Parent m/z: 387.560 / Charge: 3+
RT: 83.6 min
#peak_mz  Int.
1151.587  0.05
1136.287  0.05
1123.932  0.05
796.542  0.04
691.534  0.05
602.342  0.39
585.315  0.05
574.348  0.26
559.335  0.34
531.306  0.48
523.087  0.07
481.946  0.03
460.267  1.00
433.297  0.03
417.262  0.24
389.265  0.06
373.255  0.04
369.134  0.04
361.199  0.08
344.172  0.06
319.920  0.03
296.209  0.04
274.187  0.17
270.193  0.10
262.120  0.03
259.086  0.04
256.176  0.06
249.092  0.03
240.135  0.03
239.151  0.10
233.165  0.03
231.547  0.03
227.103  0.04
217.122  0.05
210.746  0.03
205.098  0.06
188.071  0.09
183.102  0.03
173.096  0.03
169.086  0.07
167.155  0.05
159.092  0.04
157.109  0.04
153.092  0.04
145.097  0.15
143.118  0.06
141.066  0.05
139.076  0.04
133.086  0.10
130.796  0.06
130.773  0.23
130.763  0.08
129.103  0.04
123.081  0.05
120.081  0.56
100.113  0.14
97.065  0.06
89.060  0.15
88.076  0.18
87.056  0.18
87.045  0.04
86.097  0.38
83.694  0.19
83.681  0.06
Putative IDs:
#1 RLFNAVVRW (firm, 99%)
Mods: none
Chemical formula: C55H85N17O11
Theoretical neutral mass: 1159.6614 Da
Matched intensity: 59%
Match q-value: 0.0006
Species: Homo sapiens
Fragment matches: y3+ at 460.267 | Imm-F at 120.081 | b4+ at 531.306 | b5+ at 602.342 | Imm-L/I at 86.097 | y4+ at 559.335 | a5+ at 574.348 | b3+ at 417.262 | Imm-N at 87.056 | b2+ at 270.193 | y2+ at 361.199 | a3+ at 389.265 | y1+ at 205.098 | internal VR at 256.176 | y2-NH3+ at 344.172 | b5-NH3+ at 585.315 | Imm-W at 159.092 | internal FN at 262.120

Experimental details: The sample was taken from Homo sapiens. Sample details: material: leukemic blasts; clinical group: acute myeloid leukemia; extract: MHC class I peptides. No protease was used to prepare these peptides. Acquired on Q Exactive HF.